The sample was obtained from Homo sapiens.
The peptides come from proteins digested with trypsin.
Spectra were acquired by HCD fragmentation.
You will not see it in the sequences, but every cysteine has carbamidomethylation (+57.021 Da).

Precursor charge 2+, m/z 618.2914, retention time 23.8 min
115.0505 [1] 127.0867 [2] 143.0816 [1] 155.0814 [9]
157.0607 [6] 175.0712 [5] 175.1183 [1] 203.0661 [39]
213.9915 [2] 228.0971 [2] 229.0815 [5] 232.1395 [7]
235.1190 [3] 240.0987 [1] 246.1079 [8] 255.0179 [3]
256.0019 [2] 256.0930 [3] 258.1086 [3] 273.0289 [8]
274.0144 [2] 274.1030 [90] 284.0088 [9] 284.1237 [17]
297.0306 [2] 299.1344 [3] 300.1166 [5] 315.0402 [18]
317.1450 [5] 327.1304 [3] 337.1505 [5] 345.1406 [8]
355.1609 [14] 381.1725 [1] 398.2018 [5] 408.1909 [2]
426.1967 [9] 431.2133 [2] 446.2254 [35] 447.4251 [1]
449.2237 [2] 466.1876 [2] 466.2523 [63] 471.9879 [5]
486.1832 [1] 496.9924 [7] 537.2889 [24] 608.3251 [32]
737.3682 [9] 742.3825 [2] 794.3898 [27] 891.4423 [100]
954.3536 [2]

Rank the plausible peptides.
1. SDAAPGEAAPHGR: almost certain

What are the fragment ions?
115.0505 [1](unassigned) 127.0867 [2](internal-PG-CO) 143.0816 [1](internal-AA) 155.0814 [9](internal-PG)
157.0607 [6](unassigned) 175.0712 [5](a2) 175.1183 [1](y1) 203.0661 [39](b2)
213.9915 [2](unassigned) 228.0971 [2](unassigned) 229.0815 [5](unassigned) 232.1395 [7](y2)
235.1190 [3](internal-PH) 240.0987 [1](unassigned) 246.1079 [8](a3) 255.0179 [3](unassigned)
256.0019 [2](unassigned) 256.0930 [3](b3-H2O) 258.1086 [3](internal-DAA) 273.0289 [8](unassigned)
274.0144 [2](unassigned) 274.1030 [90](b3) 284.0088 [9](unassigned) 284.1237 [17](internal-PGE)
297.0306 [2](unassigned) 299.1344 [3](unassigned) 300.1166 [5](unassigned) 315.0402 [18](unassigned)
317.1450 [5](a4) 327.1304 [3](b4-H2O) 337.1505 [5](unassigned) 345.1406 [8](b4)
355.1609 [14](internal-DAAP) 381.1725 [1](unassigned) 398.2018 [5](unassigned) 408.1909 [2](unassigned)
426.1967 [9](internal-PGEAA) 431.2133 [2](unassigned) 446.2254 [35](y9^2) 447.4251 [1](unassigned)
449.2237 [2](y4-NH3) 466.1876 [2](unassigned) 466.2523 [63](y4) 471.9879 [5](unassigned)
486.1832 [1](unassigned) 496.9924 [7](unassigned) 537.2889 [24](y5) 608.3251 [32](y6)
737.3682 [9](y7) 742.3825 [2](unassigned) 794.3898 [27](y8) 891.4423 [100](y9)
954.3536 [2](unassigned)